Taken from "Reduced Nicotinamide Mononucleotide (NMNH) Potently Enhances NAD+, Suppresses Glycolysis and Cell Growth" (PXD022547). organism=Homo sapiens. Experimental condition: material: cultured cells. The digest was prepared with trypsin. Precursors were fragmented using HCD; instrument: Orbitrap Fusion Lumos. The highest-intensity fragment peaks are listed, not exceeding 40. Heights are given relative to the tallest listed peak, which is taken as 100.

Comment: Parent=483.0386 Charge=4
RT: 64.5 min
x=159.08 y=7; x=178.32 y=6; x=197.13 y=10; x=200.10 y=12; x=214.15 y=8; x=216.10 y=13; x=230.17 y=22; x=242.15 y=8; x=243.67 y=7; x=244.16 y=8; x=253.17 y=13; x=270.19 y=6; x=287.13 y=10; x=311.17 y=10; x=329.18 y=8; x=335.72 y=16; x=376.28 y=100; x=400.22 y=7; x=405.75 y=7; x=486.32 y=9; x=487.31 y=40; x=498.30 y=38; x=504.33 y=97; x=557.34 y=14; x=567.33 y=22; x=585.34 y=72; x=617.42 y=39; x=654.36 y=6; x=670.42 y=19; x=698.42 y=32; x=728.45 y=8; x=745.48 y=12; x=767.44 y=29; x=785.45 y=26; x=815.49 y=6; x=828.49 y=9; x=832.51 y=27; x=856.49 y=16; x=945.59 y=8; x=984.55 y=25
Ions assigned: 376.28 y1 +K(tmt), 504.33 y2 +Q, 617.42 y3 +L, 745.48 y4 +Q, 832.51 y5 +S, 945.59 y6 +L, 270.19 b2 +IR, 498.30 b4 +ID, 585.34 b5 +S, 698.42 b6 +L, 785.45 b7 +S, 856.49 b8 +A, 984.55 b9 +Q, 486.32 y2-H2O, 487.31 y2-NH3, 244.16 y2-NH3²⁺, 728.45 y4-NH3, 815.49 y5-NH3, 253.17 b2-NH3, 567.33 b5-H2O, 767.44 b7-H2O, 557.34 a5, 670.42 a6, 828.49 a8, 159.08 int SA, 200.10 int AQ, 214.15 int QL-CO, 216.10 int SQ, 242.15 int QL, 287.13 int SAQ, 311.17 int QLS-H2O, 329.18 int QLS, 400.22 int LSAQ, 230.17 cleaved tag
Sequence: IRIDSLSAQLSQLQK(tmt)
Conf.: near certain
Also possible: n/a
Mods: a TMT 6/10/11-plex tag on K15; Molecular formula: C81[13C]4H150N23[15N]O26; Precursor mass error: -0.2 ppm; Share of listed intensity explained: 94%; Bonds covered: 12 of 14; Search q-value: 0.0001; Protein: Prelamin-A/C (LMNA, P02545); Position in protein: 297-311; Organism: Homo sapiens; Precursor neutral mass: 1928.125 Da; Stretches of unproven order: I1-R2, I3-D4